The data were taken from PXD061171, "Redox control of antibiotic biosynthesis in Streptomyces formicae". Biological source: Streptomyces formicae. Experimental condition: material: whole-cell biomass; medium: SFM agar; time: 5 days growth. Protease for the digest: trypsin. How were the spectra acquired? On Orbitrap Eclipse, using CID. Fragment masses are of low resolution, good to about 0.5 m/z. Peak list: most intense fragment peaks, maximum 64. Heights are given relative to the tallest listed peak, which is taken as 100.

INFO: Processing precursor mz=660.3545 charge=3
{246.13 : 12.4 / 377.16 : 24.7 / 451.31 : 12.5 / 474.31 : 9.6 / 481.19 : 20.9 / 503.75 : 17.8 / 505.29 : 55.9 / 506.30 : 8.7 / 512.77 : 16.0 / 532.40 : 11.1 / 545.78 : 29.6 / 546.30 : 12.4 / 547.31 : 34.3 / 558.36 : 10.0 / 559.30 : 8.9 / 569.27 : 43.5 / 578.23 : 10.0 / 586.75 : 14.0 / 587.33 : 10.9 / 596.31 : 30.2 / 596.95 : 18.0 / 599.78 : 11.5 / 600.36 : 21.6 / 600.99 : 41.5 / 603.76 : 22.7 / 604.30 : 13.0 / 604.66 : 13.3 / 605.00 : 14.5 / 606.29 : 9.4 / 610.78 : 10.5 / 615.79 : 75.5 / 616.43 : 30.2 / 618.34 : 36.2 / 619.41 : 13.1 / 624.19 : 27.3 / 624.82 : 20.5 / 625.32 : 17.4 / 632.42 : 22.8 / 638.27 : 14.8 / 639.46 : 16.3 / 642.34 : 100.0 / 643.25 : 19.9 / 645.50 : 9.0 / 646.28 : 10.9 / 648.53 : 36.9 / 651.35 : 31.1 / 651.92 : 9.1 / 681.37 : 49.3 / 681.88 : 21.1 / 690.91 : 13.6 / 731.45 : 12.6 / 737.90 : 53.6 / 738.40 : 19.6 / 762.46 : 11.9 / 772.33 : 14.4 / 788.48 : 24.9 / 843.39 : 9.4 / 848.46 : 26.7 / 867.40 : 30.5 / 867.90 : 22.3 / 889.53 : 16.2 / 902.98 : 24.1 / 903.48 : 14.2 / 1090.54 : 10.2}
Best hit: (tmtpro)-GELDELETGLLQMAR (prob. 99%)
Modified residues: a TMTpro tag on the N-terminus
Formula: C78[13C]7H144N20[15N]2O29S
Error: +2.6 ppm
Explained intensity: 42%
Bonds covered: 10 of 14
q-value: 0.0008
From protein: DNA-binding protein (KY5_1413c, A0A291Q3X8)
Organism: Streptomyces formicae
Explained peaks: 246.13 -> y2, 377.16 -> y3, 505.29 -> y4, 506.30 -> y4 isotope, 545.78 -> b7 2+, 587.33 -> b8-H2O 2+ or b3-NH3, 596.31 -> b8 2+, 600.36 -> y5-H2O, 604.30 -> b3, 615.79 -> b9-H2O 2+, 618.34 -> y5, 619.41 -> y5 isotope, 624.82 -> b9 2+, 681.37 -> b10 2+, 731.45 -> y6, 737.90 -> b11 2+, 788.48 -> y7, 848.46 -> b5, 867.40 -> b13 2+, 889.53 -> y8, 902.98 -> b14 2+, 1090.54 -> b7